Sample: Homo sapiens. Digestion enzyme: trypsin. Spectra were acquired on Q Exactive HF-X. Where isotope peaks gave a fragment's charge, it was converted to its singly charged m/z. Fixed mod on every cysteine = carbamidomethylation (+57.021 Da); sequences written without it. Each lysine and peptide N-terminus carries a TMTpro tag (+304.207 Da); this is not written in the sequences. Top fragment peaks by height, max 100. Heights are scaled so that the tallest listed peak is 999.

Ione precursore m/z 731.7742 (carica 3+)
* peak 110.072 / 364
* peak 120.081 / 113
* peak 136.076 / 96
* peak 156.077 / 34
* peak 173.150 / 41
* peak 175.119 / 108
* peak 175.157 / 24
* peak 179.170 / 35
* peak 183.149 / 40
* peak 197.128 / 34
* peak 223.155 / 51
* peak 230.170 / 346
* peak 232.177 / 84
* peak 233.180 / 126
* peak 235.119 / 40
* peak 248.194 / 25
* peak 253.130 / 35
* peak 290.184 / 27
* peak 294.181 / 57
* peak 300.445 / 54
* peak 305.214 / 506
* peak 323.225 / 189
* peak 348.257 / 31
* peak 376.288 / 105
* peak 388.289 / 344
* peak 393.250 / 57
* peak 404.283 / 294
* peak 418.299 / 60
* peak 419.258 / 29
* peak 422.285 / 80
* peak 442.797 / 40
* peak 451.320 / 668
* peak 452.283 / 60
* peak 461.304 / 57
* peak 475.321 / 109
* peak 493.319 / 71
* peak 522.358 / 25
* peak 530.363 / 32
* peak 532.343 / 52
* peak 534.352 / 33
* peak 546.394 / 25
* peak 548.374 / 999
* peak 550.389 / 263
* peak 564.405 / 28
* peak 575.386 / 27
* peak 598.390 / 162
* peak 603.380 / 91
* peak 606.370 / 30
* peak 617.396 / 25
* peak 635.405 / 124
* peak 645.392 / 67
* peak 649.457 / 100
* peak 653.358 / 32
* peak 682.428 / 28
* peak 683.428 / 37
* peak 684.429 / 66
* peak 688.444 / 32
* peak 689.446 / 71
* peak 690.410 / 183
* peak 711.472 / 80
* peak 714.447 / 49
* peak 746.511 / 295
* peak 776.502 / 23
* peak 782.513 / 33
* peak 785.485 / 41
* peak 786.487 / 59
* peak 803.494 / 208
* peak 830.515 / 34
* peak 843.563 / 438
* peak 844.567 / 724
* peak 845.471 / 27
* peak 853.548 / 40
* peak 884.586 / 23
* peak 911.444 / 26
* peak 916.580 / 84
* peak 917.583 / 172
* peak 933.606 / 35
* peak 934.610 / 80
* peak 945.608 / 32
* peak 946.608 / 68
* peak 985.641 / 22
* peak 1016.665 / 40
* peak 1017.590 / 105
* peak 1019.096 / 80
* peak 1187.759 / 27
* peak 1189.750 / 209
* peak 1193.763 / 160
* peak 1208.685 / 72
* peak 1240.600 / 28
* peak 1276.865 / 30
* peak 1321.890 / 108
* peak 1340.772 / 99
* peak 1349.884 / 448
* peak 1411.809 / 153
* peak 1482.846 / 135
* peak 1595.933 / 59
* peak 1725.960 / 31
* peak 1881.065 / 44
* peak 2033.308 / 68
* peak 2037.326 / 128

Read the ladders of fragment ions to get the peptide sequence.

For precursor m/z 731.7742 and charge 3+: neutral mass 2192.301 Da.

y fragments, read from the C-terminus, starting with one water and one proton (19.018):
y1 451.320: +432.302 = K(+304.21)
y2 598.390: +147.070 = F
y3 711.472: +113.082 = L/I
y4 782.513: +71.041 = A
y5 853.548: +71.035 = A
y? 1208.685: +355.137 = an open gap
Taking the last y ion from MH+ leaves 984.62 = an open gap

b ladder, read from the N-terminal end, beginning with a proton (1.007):
b1 452.283: +451.276 = F with the terminal +304.21
b2 884.586: +432.303 = K(+304.21)
b3 985.641: +101.055 = T
b? 1340.772: +355.131 = an open gap
b? 1411.809: +71.037 = A
b? 1482.846: +71.037 = A
b? 1595.933: +113.087 = L/I
What is left from the last b ion to MH+ less water: 579.36 = a gap that may be F + K(+304.21) (this step gives no order)

Together the steps give FKT[355.131 Da]AALFK, with each open stretch written as its mass. L stands for leucine or isoleucine, which have the same mass.

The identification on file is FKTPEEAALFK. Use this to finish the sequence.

The gap of 355.131 is PEE, calculated 355.138.
Calculated mass 2192.303 Da; observed 2192.301 Da.

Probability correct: 99%
Peaks accounted for: y1 (451.320) | whole tag (305.214) | y2 (598.390) | b7 (1411.809) | b8 (1482.846) | imm(F) (120.081) | b6 (1340.772) | y3 (711.472) | y8 (1208.685) | b3^2 (493.319) | b1 (452.283) | b9 (1595.933) | b2^2 (442.797) | y5 (853.548) | y4 (782.513) | b10-NH3 (1725.960) | b5^2 (606.370) | b2 (884.586) | b3 (985.641)